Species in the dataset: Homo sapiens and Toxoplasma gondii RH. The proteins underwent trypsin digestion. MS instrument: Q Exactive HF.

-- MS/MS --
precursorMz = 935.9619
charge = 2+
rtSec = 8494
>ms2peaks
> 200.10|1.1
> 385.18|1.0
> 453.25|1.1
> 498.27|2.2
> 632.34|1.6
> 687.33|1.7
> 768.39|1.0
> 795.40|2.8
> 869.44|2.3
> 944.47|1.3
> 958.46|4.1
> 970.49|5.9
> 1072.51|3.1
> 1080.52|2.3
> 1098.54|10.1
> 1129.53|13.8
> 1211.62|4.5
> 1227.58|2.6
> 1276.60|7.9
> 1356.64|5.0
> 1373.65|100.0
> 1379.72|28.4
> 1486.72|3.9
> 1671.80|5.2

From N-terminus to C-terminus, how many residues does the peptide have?
16 residues long.

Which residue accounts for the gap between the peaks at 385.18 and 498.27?
Gap 113.09: leucine or isoleucine (L/I), residue mass 113.08.

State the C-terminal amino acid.
Arginine (R).

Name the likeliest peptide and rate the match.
{"AQANLPFGNYYQTVER": 0.99}

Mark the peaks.
200.10: b2
385.18: b4
498.27: b5
632.34: y5
687.33: y11^2
795.40: y6
958.46: y7
1072.51: y8
1129.53: y9
1276.60: y10
1356.64: y11-17
1373.65: y11
1486.72: y12
1671.80: y14

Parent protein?
Pumilio-family RNA binding repeat-containing protein (TGVEG_260600, V4Z9X6, Toxoplasma gondii), residues 1034 to 1049 (not unique: other genes encoding it, 1).